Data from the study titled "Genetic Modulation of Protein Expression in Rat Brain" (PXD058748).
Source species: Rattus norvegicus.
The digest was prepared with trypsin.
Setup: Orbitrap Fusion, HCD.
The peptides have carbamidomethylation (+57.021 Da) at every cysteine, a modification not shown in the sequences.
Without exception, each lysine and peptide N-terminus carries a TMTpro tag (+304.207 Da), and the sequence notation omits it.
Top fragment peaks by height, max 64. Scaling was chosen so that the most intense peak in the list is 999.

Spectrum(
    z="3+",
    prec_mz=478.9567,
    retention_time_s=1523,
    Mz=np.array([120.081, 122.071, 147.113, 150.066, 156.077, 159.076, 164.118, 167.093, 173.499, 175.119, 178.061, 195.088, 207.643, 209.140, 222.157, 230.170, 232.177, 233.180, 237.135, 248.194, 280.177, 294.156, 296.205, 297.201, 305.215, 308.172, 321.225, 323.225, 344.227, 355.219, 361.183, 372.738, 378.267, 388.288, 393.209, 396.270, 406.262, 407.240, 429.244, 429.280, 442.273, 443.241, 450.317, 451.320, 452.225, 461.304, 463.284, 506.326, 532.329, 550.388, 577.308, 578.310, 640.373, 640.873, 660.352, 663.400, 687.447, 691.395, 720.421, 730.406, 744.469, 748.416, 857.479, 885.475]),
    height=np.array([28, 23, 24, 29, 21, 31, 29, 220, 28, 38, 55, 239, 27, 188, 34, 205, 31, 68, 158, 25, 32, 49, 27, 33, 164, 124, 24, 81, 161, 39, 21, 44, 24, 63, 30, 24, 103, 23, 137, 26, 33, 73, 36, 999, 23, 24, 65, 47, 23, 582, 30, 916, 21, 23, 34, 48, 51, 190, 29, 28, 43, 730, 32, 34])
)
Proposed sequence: TGDLGHVK
Confidence in the match: 99%
Mods: only the fixed ones | Formula: C51[13C]14H109N13[15N]4O18 | Calculated mass: 1433.8488 Da | Precursor error: -0.3 ppm | Explained intensity: 78% | Bonds covered: 7 of 7 | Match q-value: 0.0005
Peak identities:
* 451.320 = y1 +K
* 550.388 = y2 +V
* 687.447 = y3 +H
* 344.227 = y3++
* 744.469 = y4 +G
* 372.738 = y4++
* 429.280 = y5++ +L
* 406.262 = b1 +T
* 463.284 = b2 +G
* 578.310 = b3 +D
* 691.395 = b4 +L
* 748.416 = b5 +G
* 885.475 = b6 +H
* 443.241 = b6++
* 730.406 = b5-H2O
* 378.267 = a1
* 663.400 = a4
* 720.421 = a5
* 857.479 = a6
* 167.093 = internal GH-CO
* 195.088 = internal GH
* 209.140 = internal HV-CO
* 237.135 = internal HV
* 294.156 = internal GHV
* 308.172 = internal LGH
* 407.240 = internal LGHV
* 305.215 = cleaved tag